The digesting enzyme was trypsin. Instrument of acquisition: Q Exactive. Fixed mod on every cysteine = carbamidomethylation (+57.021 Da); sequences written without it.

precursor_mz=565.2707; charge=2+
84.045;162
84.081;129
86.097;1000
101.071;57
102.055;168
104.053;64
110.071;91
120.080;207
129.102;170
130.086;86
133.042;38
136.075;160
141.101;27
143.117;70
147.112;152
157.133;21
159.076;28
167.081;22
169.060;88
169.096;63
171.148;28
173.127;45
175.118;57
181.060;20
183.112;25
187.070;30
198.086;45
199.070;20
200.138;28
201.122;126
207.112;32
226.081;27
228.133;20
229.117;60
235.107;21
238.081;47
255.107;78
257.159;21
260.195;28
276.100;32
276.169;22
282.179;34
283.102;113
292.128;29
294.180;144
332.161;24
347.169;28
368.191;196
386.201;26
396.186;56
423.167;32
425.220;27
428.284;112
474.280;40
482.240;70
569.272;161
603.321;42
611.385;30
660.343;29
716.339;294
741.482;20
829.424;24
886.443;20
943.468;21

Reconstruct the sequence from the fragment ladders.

In neutral form, the 2+ precursor at m/z 565.2707 has a mass of 1128.527 Da.

y ladder (C-terminus first), start = water + proton (19.018):
y1 147.112: +128.094 = K
y2 294.180: +147.068 = F
y3 425.220: +131.040 = M
y4 482.240: +57.020 = G
y5 569.272: +87.032 = S
y6 716.339: +147.067 = F
y7 829.424: +113.085 = L/I
y8 886.443: +57.019 = G
y9 943.468: +57.025 = G
Beyond the last y ion, up to the whole peptide (MH+): 186.07 = perhaps W, or A + D, or E + G (order unknown)

These singly charged ions give only part of the sequence: {186.07}GGLFSGMFK. L = Leu or Ile.

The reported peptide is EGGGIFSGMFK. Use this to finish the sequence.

186.07: EG, 186.064 by calculation
Calculated mass 1128.527 Da; observed 1128.527 Da.

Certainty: very high
Matched peaks: 84.045 is immonium E-H2O, 84.081 is immonium K-NH3, 86.097 is immonium L/I, 102.055 is a1, 104.053 is immonium M, 120.080 is immonium F, 129.102 is y1-H2O, 130.086 is y1-NH3, 147.112 is y1, 159.076 is a2, 169.060 is b2-H2O, 187.070 is b2, 207.112 is int. FS-CO, 226.081 is b3-H2O, 228.133 is int. GGI, 235.107 is int. FS, 276.100 is int. SGM, 276.169 is y2-H2O, 283.102 is b4-H2O, 292.128 is int. FSG, 294.180 is y2, 396.186 is b5-H2O, 423.167 is int. FSGM, 425.220 is y3, 482.240 is y4, 569.272 is y5, 716.339 is y6, 829.424 is y7, 886.443 is y8, 943.468 is y9